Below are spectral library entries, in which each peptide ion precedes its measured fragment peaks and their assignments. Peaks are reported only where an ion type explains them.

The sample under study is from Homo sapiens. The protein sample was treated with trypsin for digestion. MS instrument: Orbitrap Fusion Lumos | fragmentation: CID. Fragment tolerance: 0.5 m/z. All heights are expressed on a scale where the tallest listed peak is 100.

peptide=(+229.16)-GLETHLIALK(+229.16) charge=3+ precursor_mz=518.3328
(375.38,8) = b5-H2O^2
(376.39,28) = y1
(377.37,2) = y1 13C
(384.37,75) = b5^2
(440.87,100) = b6^2
(462.38,2) = y6^2
(488.35,2) = b7-H2O^2
(489.44,35) = y2
(490.48,3) = y2 13C
(497.47,61) = b7^2
(529.42,12) = b3
(532.90,46) = b8^2
(560.47,64) = y3
(561.49,4) = y3 13C
(589.53,15) = b9^2
(630.43,8) = b4
(673.57,54) = y4
(674.57,5) = y4 13C
(767.54,11) = b5
(768.48,1) = b5 13C
(786.67,11) = y5
(787.60,1) = y5 13C
Estimated confidence: very high, 99%

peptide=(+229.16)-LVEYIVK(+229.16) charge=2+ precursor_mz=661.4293
(315.23,29) = a1
(343.24,66) = b1
(376.28,100) = y1
(377.31,23) = y1 13C
(442.32,50) = b2
(475.36,69) = y2
(571.39,56) = b3
(588.46,27) = y3
(734.52,33) = b4 or y4-NH3
(751.53,40) = y4
(847.64,27) = b5
(880.62,32) = y5
(946.56,14) = b6
(979.66,39) = y6
Estimated confidence: very high, 99%

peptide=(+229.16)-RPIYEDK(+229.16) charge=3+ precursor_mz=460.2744
(136.11,7) = Imm-Y
(376.31,66) = y1
(380.35,8) = b4^2
(386.35,7) = b1
(444.77,57) = b5^2
(466.34,7) = b2-NH3
(473.37,7) = y2-H2O
(491.38,64) = y2
(497.40,4) = y6^2
(502.36,100) = b6^2
(579.45,62) = b3-NH3
(602.41,28) = y3-H2O
(620.42,45) = y3
(742.53,15) = b4-NH3
(783.58,18) = y4
(993.69,6) = y6
(1003.65,5) = b6
Estimated confidence: very high, 99%

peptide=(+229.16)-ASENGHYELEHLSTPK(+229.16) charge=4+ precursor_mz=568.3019
(376.34,11) = y1
(413.48,15) = b6^2
(473.44,67) = y2
(474.40,19) = y2 13C
(499.92,85) = b11^3
(517.36,6) = b3
(528.38,12) = y11^3
(537.74,57) = b12^3
(559.72,100) = b8^2
(574.42,5) = y3
(575.46,3) = y3 13C
(600.40,20) = b14^3
(661.50,33) = y4
(662.45,15) = y4 13C
(680.38,15) = b10^2
(688.42,6) = b5
(689.44,4) = b5 13C
(748.88,14) = b11^2
(774.58,4) = y5
(775.60,3) = y5 13C
Estimated confidence: very high, 99%

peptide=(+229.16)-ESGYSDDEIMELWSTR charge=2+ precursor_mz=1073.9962
(359.23,21) = b1
(446.32,13) = b2
(503.32,15) = b3
(532.26,8) = y4-NH3
(549.36,14) = y4
(638.41,15) = a4
(662.44,40) = y5
(666.34,25) = b4
(667.37,9) = b4 13C
(753.38,14) = b5
(791.59,13) = y6
(792.50,8) = y6 13C
(868.48,92) = b6
(869.47,60) = b6 13C
(922.53,18) = y7
(983.52,100) = b7
(984.53,80) = b7 13C
(1035.64,24) = y8
(1112.60,38) = b8
(1147.66,8) = y9-NH3
(1164.67,87) = y9
(1225.61,25) = b9
(1262.61,9) = y10-NH3
(1279.72,65) = y10
(1356.64,14) = b10
(1377.65,8) = y11-NH3
(1394.87,11) = y11
(1481.77,21) = y12
(1485.70,35) = b11
(1598.74,16) = b12
(1771.80,11) = y15-NH3
(1788.86,10) = y15
(1956.01,8) = b15-NH3
(1972.88,8) = b15
Estimated confidence: very high, 99%

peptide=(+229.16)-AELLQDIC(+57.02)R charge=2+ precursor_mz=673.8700
(273.29,3) = a1
(301.22,7) = b1
(318.16,8) = y2-NH3
(402.32,5) = a2
(430.32,16) = b2
(448.33,68) = y3
(515.45,3) = a3
(543.45,16) = b3
(546.33,4) = y4-NH3
(563.31,4) = y4
(628.49,13) = a4
(656.46,18) = b4
(657.52,5) = b4 13C
(665.09,22) = p-H2O^2
(691.39,5) = y5
(784.56,9) = b5
(804.55,10) = y6
(899.63,100) = b6
(917.57,17) = y7
(1012.68,14) = b7
(1046.64,14) = y8
(1144.74,3) = a8
(1172.71,8) = b8
Estimated confidence: very high, 99%